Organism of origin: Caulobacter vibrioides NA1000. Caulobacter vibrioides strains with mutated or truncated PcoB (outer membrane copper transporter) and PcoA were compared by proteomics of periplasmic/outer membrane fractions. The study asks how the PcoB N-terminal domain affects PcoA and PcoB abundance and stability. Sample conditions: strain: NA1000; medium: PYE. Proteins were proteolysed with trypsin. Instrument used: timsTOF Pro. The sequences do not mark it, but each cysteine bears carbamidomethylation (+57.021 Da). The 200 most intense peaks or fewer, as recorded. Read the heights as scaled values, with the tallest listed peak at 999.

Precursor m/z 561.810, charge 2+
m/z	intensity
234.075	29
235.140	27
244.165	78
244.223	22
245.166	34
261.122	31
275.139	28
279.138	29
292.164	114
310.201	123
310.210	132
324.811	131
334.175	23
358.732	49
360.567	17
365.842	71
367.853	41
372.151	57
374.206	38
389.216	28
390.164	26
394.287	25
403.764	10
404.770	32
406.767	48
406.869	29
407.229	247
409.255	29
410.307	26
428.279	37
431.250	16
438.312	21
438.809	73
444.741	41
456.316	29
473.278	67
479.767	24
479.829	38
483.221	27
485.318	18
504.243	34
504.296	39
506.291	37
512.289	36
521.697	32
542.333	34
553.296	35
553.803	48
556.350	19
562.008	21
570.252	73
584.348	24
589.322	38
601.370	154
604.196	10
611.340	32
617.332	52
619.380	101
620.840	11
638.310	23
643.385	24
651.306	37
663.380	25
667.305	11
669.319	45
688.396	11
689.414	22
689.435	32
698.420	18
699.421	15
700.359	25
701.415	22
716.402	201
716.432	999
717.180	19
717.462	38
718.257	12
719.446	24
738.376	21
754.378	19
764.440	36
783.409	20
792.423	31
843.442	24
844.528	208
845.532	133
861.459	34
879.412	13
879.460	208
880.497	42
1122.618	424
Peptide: DYKPIVYPK
Chance of being right: 0.99
Modified residues: none
Calculated mass: 1121.6121 Da
Explained intensity: 58%
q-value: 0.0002
Protein: Electron transfer flavoprotein-ubiquinone oxidoreductase (fzeA, A0A0H3C7Z9)
Peak annotations:
m/z 244.165: y2
m/z 407.229: y3
m/z 506.291: y4
m/z 619.380: y5
m/z 716.432: y6
m/z 844.528: y7
m/z 504.296: y8++
m/z 504.243: b4
m/z 617.332: b5
m/z 716.402: b6
m/z 879.460: b7
m/z 389.216: y3-H2O
m/z 390.164: b3-NH3
m/z 861.459: b7-H2O
m/z 553.296: parent-NH3++
m/z 1122.618: parent
m/z 261.122: int YP
m/z 292.164: int YK
m/z 310.210: int PIV
m/z 473.278: int PIVY
m/z 845.532: y7 isotope